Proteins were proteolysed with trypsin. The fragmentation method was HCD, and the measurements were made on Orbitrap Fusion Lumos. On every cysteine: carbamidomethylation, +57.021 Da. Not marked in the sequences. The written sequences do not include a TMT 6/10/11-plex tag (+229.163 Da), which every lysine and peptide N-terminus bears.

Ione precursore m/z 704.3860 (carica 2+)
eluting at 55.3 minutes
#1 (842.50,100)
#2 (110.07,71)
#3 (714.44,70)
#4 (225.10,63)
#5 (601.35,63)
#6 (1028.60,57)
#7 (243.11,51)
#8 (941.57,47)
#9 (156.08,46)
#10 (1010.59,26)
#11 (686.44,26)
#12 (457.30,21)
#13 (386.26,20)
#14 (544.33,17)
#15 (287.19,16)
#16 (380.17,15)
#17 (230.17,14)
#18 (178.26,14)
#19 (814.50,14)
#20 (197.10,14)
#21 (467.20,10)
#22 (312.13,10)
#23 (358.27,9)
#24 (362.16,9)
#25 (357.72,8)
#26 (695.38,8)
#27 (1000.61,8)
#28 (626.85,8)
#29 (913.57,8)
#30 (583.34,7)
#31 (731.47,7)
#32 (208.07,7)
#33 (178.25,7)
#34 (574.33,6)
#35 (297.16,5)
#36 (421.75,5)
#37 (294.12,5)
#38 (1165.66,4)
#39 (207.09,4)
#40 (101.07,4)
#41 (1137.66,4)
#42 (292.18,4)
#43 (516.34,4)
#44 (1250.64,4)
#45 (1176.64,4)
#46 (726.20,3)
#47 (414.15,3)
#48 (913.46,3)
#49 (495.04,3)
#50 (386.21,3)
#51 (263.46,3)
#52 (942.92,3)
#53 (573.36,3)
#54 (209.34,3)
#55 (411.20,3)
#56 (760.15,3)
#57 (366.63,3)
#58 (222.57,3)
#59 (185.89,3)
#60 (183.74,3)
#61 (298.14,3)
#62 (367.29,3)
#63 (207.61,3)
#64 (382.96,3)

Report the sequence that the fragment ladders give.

The precursor appears at m/z 704.3860 with charge 2+; its neutral mass is 1406.757 Da.

y series, C-terminal residue first, counted from water plus a proton (19.018):
y1 156.08: +137.06 = H
y2 243.11: +87.03 = S
y3 380.17: +137.06 = H
y4 467.20: +87.03 = S
Whole peptide (MH+) minus the last y ion: 940.56 = a gap that this step does not resolve

b series from the N-terminal end, starting value H+ (1.007):
b1 287.19: +286.18 = G with the terminal +229.16
b2 386.26: +99.07 = V
b3 457.30: +71.04 = A
b4 544.33: +87.03 = S
b5 601.35: +57.02 = G
b6 714.44: +113.09 = L/I
b7 842.50: +128.06 = Q
b8 941.57: +99.07 = V
b9 1028.60: +87.03 = S
b10 1165.66: +137.06 = H
From the final b ion to the whole peptide (MH+ minus water): 224.09 = possibly H + S (order not shown)

Spectrum assigned to GVASGIQVSHSH (calc. 1406.747 Da). The masses do not tell L from I, so that choice is not read from the ladders.

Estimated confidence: 99%
Peaks accounted for:
mz,ion
101.07,Q immonium
110.07,H immonium
156.08,y1
225.10,y2-H2O
230.17,intact tag
243.11,y2
287.19,b1
294.12,int(SHS-H2O)
312.13,int(SHS)
358.27,a2
362.16,y3-H2O
380.17,y3
386.21,int(SGIQ)
386.26,b2
411.20,int(VSHS)
457.30,b3
467.20,y4
516.34,a4
544.33,b4
573.36,a5
574.33,b10-H2O 2+
583.34,b10 2+
601.35,b5
626.85,b11 2+
686.44,a6
695.38,precursor-H2O 2+
714.44,b6
814.50,a7
842.50,b7
913.57,a8
941.57,b8
1000.61,a9
1010.59,b9-H2O
1028.60,b9
1137.66,a10
1165.66,b10